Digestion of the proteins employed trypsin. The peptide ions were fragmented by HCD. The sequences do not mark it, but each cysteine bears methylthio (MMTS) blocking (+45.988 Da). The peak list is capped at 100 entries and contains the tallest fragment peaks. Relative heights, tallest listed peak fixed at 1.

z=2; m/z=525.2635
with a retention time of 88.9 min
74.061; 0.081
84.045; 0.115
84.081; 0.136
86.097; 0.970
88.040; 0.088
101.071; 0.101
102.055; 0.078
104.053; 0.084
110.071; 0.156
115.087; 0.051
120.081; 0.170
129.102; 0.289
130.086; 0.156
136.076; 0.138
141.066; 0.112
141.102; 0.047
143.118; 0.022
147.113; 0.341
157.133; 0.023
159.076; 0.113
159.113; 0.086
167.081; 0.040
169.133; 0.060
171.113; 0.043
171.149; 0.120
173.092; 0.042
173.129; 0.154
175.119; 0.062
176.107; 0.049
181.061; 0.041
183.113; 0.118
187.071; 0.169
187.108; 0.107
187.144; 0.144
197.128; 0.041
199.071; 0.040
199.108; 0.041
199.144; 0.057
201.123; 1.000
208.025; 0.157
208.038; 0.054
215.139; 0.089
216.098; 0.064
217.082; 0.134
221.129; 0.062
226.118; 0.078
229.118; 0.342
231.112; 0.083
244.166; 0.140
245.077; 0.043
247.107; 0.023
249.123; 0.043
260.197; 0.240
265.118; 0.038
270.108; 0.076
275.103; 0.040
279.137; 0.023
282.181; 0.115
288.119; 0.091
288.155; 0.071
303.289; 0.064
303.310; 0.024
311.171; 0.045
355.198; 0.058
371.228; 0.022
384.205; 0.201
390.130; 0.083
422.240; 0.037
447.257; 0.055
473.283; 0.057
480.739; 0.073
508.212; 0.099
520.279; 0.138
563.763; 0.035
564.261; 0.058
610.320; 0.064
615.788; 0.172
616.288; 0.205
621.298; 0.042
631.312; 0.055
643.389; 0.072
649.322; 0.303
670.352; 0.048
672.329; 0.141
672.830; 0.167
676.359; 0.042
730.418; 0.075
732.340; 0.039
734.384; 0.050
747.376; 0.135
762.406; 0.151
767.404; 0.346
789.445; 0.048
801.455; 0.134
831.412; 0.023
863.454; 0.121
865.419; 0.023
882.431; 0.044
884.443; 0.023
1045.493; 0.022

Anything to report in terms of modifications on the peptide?
No reportable modification.

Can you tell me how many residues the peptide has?
Length: 9 residues.

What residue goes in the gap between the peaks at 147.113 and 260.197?
Peak-to-peak difference 113.084; matches leucine or isoleucine (L/I), residue mass 113.084.

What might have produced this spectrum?
ADTLEMELK
P(correct): 0.99

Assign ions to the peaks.
m/z 74.061: Imm-T
m/z 84.045: Imm-E-H2O
m/z 84.081: Imm-K-NH3
m/z 86.097: Imm-L/I
m/z 88.040: Imm-D
m/z 102.055: Imm-E
m/z 104.053: Imm-M
m/z 129.102: y1-H2O
m/z 130.086: y1-NH3
m/z 147.113: y1
m/z 159.076: a2
m/z 187.071: b2
m/z 260.197: y2
m/z 270.108: b3-H2O
m/z 288.119: b3
m/z 371.228: y3-H2O
m/z 390.130: int. EME
m/z 480.739: y8-H2O++
m/z 520.279: y4
m/z 631.312: y5-H2O
m/z 649.322: y5
m/z 762.406: y6
m/z 863.454: y7
Apparently also in the isolation window: DLLSQMHHYSGGVK, charge 3, m/z 524.59; its peaks: b2 229.118, y5 447.257, y6 610.320, y7 747.376, y8 884.443